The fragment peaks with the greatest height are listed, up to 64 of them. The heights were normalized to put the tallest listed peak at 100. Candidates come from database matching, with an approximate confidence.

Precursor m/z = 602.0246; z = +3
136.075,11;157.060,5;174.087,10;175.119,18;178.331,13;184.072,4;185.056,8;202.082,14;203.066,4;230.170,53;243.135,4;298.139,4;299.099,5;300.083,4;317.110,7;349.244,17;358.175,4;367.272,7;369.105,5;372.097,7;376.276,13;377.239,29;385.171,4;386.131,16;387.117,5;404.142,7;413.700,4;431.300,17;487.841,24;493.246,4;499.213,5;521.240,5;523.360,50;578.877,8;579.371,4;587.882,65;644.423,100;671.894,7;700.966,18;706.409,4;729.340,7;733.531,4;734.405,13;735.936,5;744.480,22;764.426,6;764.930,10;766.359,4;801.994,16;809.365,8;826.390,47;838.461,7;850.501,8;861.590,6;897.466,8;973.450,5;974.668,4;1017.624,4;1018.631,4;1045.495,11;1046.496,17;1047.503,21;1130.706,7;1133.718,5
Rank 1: NSDSILEAIQK[+229.1629]K[+229.1629]
Reliability: almost certain
Chemical formula: C73[13C]8H140N18[15N]2O25
Theoretical neutral mass: 1803.0508 Da
Error: +0.7 ppm
Intensity explained: 60%
Bonds covered: 10 of 11
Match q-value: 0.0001
Measured neutral mass: 1803.052 Da
Identified fragments: 376.276 y1, 733.531 y2, 367.272 y2++, 861.590 y3, 431.300 y3++, 974.668 y4, 487.841 y4++, 523.360 y5++, 587.882 y6++, 644.423 y7++, 700.966 y8++, 744.480 y9++, 801.994 y10++, 202.082 b2, 317.110 b3, 404.142 b4, 578.877 y6-H2O++, 579.371 y6-NH3++, 184.072 b2-H2O, 185.056 b2-NH3, 299.099 b3-H2O, 300.083 b3-NH3, 386.131 b4-H2O, 387.117 b4-NH3, 499.213 b5-H2O, 174.087 a2, 203.066 int. SD, 243.135 int. LE, 230.170 whole tag

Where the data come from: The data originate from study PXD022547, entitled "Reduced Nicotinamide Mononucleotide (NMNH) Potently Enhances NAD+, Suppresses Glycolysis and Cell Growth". Sample species: Homo sapiens. Sample conditions: material: cultured cells. Proteins were proteolysed with trypsin. Fragmentation was carried out by HCD, with Orbitrap Fusion Lumos as the instrument.